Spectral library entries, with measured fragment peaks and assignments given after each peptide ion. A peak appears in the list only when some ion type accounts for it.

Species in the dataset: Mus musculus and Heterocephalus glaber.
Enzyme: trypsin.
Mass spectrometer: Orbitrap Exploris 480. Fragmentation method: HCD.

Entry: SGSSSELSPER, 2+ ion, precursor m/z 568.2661
1. [145.0608,35] b2
2. [175.1188,42] y1
3. [401.2131,34] y3
4. [488.2479,100] y4
5. [601.3299,94] y5
6. [730.3673,60] y6
7. [817.4056,91] y7
8. [904.4397,43] y8
ID confidence: confident

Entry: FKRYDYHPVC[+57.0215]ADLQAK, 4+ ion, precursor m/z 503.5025
1. [110.0718,20] immonium H
2. [120.0810,100] immonium F
3. [129.1025,26] y1-H2O
4. [130.0864,8] y1-NH3
5. [133.0432,9] immonium C(cam)
6. [136.0772,7] immonium Y
7. [147.1131,19] y1
8. [201.1245,9] y2-NH3
9. [218.1512,12] y2
10. [459.2911,13] y4
11. [505.7445,54] b7^2
12. [554.2751,16] b8^2
13. [603.8073,17] b9^2
14. [645.3541,13] y6
15. [683.8207,8] b10^2
16. [684.3228,11] b10^2 M+1
17. [710.3555,11] b5
18. [776.8585,19] b12^2
19. [805.3913,17] y7
20. [1010.4890,17] b7
ID confidence: confident

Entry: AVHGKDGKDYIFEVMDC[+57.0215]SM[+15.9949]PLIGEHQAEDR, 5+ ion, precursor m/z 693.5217
1. [110.0718,13] immonium H
2. [120.0811,16] immonium F
3. [133.0430,7] immonium C(cam)
4. [136.0771,6] immonium Y
5. [143.1186,8] a2
6. [175.1190,13] y1
7. [183.1494,15] PL-CO internal
8. [211.1442,16] PL internal
9. [247.0751,8] MD internal
10. [249.1246,6] FE-CO internal
11. [277.1207,7] FE internal
12. [290.1465,9] y2
13. [308.1708,8] b3
14. [378.1783,6] y6^2
15. [422.2151,10] y11^3
16. [471.2117,12] y8^2
17. [490.2259,11] y4
18. [527.7487,37] y9^2
19. [584.2885,8] y10^2
20. [592.8053,10] b11^2
21. [602.6237,6] b16^3
22. [618.2822,10] y5
23. [632.8180,100] y11^2
24. [666.3433,25] b12^2
25. [674.3327,8] y12-CH4SO^2
26. [706.3409,13] y12^2
27. [730.8640,32] b13^2
28. [749.8579,12] y13^2
29. [750.3574,12] y13^2 M+1
30. [755.3398,12] y6
31. [780.3979,44] b14^2
32. [845.9254,9] b15^2
33. [903.4344,18] b16^2
34. [941.4105,45] y8
35. [1054.5023,23] y9
36. [1264.6367,11] y11
ID confidence: confident

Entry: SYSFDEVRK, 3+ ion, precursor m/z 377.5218
1. [120.0808,23] immonium F
2. [136.0757,45] immonium Y
3. [207.1129,73] SF-CO internal
4. [223.1080,100] a2
5. [235.1085,10] SF internal
6. [245.0761,4] DE internal
7. [251.1022,7] b2
8. [263.1036,4] FD internal
9. [323.6818,6] y5^2
10. [397.2155,24] y6^2
11. [402.2830,16] y3
12. [440.7263,20] y7^2
13. [500.2480,5] DEVR internal
14. [531.3234,23] y4
15. [628.3453,6] y5-H2O
16. [646.3542,93] y5
17. [793.4289,10] y6
ID confidence: confident